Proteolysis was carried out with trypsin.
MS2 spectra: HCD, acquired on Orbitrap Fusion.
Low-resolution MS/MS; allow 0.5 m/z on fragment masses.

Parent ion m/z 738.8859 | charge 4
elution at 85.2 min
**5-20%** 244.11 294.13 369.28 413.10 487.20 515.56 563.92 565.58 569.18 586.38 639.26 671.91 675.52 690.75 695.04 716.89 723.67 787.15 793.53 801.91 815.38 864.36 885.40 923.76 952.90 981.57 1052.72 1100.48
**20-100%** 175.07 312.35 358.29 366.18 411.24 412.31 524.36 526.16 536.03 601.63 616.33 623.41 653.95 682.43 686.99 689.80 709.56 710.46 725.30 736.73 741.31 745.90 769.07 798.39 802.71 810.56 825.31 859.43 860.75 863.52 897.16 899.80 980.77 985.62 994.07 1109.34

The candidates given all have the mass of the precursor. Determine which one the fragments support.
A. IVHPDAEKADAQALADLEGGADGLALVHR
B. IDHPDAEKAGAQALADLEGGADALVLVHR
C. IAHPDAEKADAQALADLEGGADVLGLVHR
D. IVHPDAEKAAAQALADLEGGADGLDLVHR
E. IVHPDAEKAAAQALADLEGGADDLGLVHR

The answer is B. Matched b and y ion counts: 10 for A, 27 for B, 11 for C, 12 for D and 11 for E.

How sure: 0.99
Assigned peaks: y1 at 175.07 | y2 at 312.35 | y3 at 411.24 | y4 at 524.36 | y5 at 623.41 | y10++ at 526.16 | y13++ at 675.52 | y16++ at 825.31 | y17++ at 860.75 | y26+++ at 863.52 | b3 at 366.18 | b14++ at 709.56 | b16++ at 802.71 | b17++ at 859.43 | b18++ at 923.76 | b18+++ at 616.33 | b20++ at 980.77 | b23++ at 1109.34 | b16-H2O++ at 793.53 | y6 or b15-NH3++ at 736.73